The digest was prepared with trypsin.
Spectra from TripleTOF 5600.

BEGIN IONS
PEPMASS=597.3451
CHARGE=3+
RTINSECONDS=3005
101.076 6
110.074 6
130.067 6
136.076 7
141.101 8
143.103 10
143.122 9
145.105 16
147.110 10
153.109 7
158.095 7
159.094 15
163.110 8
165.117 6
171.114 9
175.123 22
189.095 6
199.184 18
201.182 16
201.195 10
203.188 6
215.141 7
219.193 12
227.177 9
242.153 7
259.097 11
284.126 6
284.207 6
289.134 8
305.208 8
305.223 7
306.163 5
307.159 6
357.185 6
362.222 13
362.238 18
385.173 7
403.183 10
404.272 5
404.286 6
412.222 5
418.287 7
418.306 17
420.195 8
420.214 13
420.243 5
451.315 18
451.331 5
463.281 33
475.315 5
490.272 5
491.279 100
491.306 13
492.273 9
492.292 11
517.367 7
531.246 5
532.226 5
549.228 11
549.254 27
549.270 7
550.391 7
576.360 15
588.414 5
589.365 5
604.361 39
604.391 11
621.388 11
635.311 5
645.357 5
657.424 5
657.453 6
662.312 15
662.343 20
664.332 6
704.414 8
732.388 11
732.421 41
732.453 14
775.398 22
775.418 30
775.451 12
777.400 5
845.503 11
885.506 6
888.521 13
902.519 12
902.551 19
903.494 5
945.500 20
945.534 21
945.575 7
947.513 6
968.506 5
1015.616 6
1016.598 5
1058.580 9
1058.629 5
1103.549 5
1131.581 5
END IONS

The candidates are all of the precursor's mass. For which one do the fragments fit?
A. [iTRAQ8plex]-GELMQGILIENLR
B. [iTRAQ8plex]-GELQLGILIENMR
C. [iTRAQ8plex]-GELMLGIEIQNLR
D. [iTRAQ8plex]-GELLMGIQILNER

B.

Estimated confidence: secure, 99%
Explained peaks:
y1-NH3: 158.095
y1: 175.123
y2-NH3: 289.134
y2: 306.163
b1: 362.238
y3-NH3: 403.183
y3: 420.195
a2: 463.281
b2: 491.279
y4-H2O: 531.246
y4-NH3: 532.226
y4: 549.254
a3: 576.360
b3: 604.361
y5: 662.343
b4: 732.421
y6: 775.418
b5: 845.503
b6-NH3: 885.506
b6: 902.519
y8: 945.534
b7: 1015.616
y9: 1058.629